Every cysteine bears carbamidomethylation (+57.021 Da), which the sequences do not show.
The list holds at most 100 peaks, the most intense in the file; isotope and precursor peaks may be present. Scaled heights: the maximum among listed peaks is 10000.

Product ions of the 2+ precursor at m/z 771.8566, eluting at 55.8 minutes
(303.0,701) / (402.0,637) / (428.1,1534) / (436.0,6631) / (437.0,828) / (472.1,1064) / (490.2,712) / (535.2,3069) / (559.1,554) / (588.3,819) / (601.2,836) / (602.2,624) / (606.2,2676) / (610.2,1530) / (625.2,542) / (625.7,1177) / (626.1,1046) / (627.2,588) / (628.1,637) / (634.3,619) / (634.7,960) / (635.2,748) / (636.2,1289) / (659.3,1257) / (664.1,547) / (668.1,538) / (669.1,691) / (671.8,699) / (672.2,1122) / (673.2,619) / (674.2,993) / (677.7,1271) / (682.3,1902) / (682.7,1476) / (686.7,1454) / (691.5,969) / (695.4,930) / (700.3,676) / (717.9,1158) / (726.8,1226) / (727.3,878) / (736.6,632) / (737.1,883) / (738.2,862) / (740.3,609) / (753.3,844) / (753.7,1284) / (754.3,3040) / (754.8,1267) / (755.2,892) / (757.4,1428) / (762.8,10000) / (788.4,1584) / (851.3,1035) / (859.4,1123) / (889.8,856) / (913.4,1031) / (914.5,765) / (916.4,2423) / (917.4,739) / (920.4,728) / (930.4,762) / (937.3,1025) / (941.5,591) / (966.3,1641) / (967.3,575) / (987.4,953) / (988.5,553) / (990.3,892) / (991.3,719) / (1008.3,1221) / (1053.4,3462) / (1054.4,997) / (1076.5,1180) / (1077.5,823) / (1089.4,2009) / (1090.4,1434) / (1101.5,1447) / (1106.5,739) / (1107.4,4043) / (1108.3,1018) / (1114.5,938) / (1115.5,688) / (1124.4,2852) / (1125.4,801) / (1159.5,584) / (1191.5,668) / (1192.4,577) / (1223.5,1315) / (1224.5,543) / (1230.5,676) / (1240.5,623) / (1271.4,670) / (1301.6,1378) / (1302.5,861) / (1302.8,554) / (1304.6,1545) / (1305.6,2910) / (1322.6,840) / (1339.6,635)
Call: GLTFASDNMAVTCR (very strong, 99%)
PTMs: only the fixed ones
Formula: C63H103N19O22S2
Calculated monoisotopic mass: 1541.6966 Da
Error: +1.3 ppm
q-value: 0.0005
Protein match: CASTOR/POLLUX/SYM8 ion channel conserved domain-containing protein (HLI17_29740, A0A7Y2RB21)
Order not shown by the fragments: G1-L2, T12-R14
Peak labels: 436.0 -> y3, 437.0 -> y3 13C, 472.1 -> b5-H2O, 490.2 -> b5, 535.2 -> y4, 559.1 -> b6-H2O, 606.2 -> y5, 636.2 -> y11++, 674.2 -> b7-H2O, 686.7 -> y12++, 737.1 -> y6, 762.8 -> parent-H2O++, 788.4 -> b8-H2O, 851.3 -> y7, 920.4 -> b9-NH3, 937.3 -> b9, 966.3 -> y8, 967.3 -> y8 13C, 990.3 -> b10-H2O, 1008.3 -> b10, 1053.4 -> y9, 1054.4 -> y9 13C, 1089.4 -> b11-H2O, 1106.5 -> y10-H2O, 1107.4 -> b11, 1108.3 -> b11 13C, 1124.4 -> y10, 1125.4 -> y10 13C, 1191.5 -> b12-NH3, 1192.4 -> b12-NH3 13C, 1271.4 -> y11

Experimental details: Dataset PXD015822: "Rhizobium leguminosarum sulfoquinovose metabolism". Sample from Rhizobium cf. leguminosarum. Experimental condition: material: whole cell lysate; treatment: sulfoquinovose. The sample was digested using trypsin. Instrument = LTQ Orbitrap Elite; fragmentation = CID. Low-resolution MS/MS; allow 0.5 m/z on fragment masses.